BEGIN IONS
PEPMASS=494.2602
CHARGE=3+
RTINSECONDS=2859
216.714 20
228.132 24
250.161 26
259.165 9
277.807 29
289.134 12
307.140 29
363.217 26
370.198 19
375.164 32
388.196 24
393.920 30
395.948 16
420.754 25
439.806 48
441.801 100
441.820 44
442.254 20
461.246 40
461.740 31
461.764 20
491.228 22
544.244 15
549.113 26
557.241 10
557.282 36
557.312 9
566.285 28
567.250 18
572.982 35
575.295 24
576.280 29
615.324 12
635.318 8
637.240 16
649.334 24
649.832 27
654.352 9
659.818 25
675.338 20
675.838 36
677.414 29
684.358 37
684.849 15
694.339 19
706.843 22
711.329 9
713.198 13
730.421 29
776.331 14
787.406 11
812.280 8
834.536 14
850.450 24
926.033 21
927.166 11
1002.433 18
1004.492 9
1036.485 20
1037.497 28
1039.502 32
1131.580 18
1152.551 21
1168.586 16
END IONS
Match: LAFIDNLHHLC[Carbamidomethyl]K
Reliability: confident
Elemental formula: C67H105N19O17S | Calculated monoisotopic mass: 1479.7657 Da | Bonds covered: 7 of 11 | Precursor neutral mass: 1479.759 Da | Order not shown by the fragments: A2-F3, N6-L7, H9-L10, C11-K12
Peak labels: 307.140 [y2+] | 461.246 [y7++] | 557.282 [y4+] | 566.285 [y9-H2O++] | 575.295 [y9++] | 675.338 [y11-H2O++] | 675.838 [y11-NH3++] | 684.358 [y11++] | 694.339 [y5+] | 1036.485 [y8+] | 1131.580 [y9-H2O+]

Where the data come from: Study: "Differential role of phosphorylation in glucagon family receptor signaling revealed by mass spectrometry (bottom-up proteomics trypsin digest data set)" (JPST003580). Species of origin: Homo sapiens. The sample: strain: FreeStyle 293-F; material: cells; treatment: biotinylated GCGR agonist; dose: 1 µM; time: 10 min. The peptides result from digestion with trypsin.